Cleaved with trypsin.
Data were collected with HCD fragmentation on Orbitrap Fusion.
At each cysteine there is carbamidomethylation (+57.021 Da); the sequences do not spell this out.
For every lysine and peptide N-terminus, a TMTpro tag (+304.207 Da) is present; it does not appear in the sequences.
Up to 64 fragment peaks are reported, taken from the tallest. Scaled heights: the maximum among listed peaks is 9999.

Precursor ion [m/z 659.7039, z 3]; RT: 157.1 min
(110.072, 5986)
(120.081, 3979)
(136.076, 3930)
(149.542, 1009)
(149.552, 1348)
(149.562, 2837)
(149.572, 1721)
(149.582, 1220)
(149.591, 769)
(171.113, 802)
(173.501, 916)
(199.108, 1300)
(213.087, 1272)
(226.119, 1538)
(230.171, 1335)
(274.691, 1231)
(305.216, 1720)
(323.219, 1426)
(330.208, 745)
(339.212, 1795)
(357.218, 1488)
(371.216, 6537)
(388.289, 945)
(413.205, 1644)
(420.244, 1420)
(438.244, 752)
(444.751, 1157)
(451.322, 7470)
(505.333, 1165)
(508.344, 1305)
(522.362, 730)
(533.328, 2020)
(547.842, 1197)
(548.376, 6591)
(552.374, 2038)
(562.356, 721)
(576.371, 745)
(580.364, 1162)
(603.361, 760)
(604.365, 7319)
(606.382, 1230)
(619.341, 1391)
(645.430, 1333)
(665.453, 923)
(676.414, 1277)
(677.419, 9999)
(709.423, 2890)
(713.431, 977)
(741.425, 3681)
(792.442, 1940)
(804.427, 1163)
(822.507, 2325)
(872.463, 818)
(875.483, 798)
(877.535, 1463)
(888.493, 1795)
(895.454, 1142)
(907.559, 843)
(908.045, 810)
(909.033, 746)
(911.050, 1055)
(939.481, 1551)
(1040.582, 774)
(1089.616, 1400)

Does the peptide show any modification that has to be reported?
Negative.

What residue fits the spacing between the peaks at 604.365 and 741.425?
Gap 137.060: histidine (H), residue mass 137.059.

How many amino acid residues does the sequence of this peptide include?
The peptide has 12 residues.

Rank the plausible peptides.
- DLAHFPTVDPEK, probability 0.99

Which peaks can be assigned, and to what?
110.072,H immonium
120.081,F immonium
171.113,internal PT-CO
199.108,internal PT
213.087,internal DP
305.216,whole tag
330.208,y3-H2O^2
339.212,y3^2
371.216,b4^2
413.205,internal PTVD
420.244,b1
444.751,b5^2
451.322,y1
505.333,a2
533.328,b2
562.356,y2-H2O
576.371,a3
580.364,y2
604.365,b3
677.419,y3
713.431,a4
741.425,b4
792.442,y4
888.493,b5
1089.616,y7

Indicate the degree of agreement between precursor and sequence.
The error is +1.7 ppm relative to the theoretical m/z of 659.7028.

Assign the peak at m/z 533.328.
The ion b2 gives the peak at m/z 533.328; it corresponds to the first 2 residues (DL), charge 1+.

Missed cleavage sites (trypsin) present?
None were missed.